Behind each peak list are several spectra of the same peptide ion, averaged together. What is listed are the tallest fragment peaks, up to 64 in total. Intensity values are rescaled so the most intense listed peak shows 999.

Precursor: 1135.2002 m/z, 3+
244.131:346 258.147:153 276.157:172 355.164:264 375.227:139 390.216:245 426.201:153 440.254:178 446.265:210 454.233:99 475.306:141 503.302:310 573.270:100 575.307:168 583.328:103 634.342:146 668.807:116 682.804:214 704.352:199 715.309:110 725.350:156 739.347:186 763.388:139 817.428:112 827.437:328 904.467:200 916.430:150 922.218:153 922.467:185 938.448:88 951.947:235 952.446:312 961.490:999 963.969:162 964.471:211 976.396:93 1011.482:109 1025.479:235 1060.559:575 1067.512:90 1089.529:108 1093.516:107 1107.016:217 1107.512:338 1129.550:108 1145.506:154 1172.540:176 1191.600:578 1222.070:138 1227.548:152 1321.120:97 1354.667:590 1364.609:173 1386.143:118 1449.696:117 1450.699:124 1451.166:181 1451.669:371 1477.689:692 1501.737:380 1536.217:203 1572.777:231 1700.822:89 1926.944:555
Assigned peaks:
- y2 +EK, 276.157
- y3 +V, 375.227
- y4 +A, 446.265
- y5 +E, 575.307
- y6 +E, 704.352
- y8 +SI, 904.467
- y9 +G, 961.490
- y10 +V, 1060.559
- y11 +M, 1191.600
- y12 +Y, 1354.667
- y13 +F, 1501.737
- y14 +A, 1572.777
- y15 +Q, 1700.822
- y17 +PE, 1926.944
- y17 2+, 963.969
- y23 2+, 1321.120
- y25 2+ +ME, 1451.166
- y27 2+ +GI, 1536.217
- b4, 390.216
- b5 +I, 503.302
- b6 +M, 634.342
- b7 +E, 763.388
- b11, 1227.548
- b12 +H, 1364.609
- b12 2+, 682.804
- b13 +L, 1477.689
- b13 2+, 739.347
- b16 2+ +PEQ, 916.430
- b17 2+ +A, 951.947
- b18 2+ +F, 1025.479
- b19 2+ +Y, 1107.016
- b20 2+ +M, 1172.540
- b21 2+ +V, 1222.070
- y2-H2O, 258.147
- a5, 475.306
- a13, 1449.696
- int. VGS, 244.131
- int. PEQ, 355.164
- int. PEQA, 426.201
- int. PEQAF, 573.270
- b17 2+ isotope, 952.446
- y17 2+ isotope, 964.471
- b19 2+ isotope, 1107.512
- a13 isotope, 1450.699
- y25 2+ isotope, 1451.669
Rank 1: GFKGIMEGEYDHLPEQAFYMVGSIEEAVEK
ID confidence: confident
Modified residues: none; Calculated mass: 3402.5788 Da; Matched intensity: 82%; Backbone bonds with an ion: 21 of 29; From protein: ATP synthase subunit beta (atpD, P0ABB4); Position in protein: 427-456; Protein's organism: Escherichia coli; Stretches of unproven order: G1-K3, G8-D11, P14-E15, S23-I24, E29-K30

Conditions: organism=Escherichia coli. Peptide fragmentation: HCD.